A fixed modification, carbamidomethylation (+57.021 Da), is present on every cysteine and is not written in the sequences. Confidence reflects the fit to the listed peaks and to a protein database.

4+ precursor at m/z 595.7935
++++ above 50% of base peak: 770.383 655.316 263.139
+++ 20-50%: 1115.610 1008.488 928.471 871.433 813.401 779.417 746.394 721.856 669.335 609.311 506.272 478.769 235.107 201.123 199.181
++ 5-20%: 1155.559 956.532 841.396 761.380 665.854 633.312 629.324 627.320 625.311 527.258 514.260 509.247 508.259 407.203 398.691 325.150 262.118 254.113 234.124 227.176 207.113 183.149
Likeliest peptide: GREPSQWPSSIFHTTYPFSR
How sure: 99%
Chemical formula: C109H154N30O31
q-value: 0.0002
Observed mass: 2379.145 Da
Annotation:
- 770.383: y6
- 655.316: b6
- 871.433: y7
- 201.123: internal SI
- 1008.488: y8
- 506.272: y4
- 669.335: y5
- 235.107: internal FS
- 721.856: y12++
- 813.401: a7
- 1155.559: y9
- 841.396: b7
- 627.320: a6
- 761.380: y13-H2O++
- 527.258: b5
- 207.113: internal FS-CO
- 509.247: b5-H2O

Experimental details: Organism: Psylliodes chrysocephalus. Sample details: material: whole body, adult females (pool of 4). Protease used: trypsin. Spectra were recorded on Q Exactive using HCD fragmentation.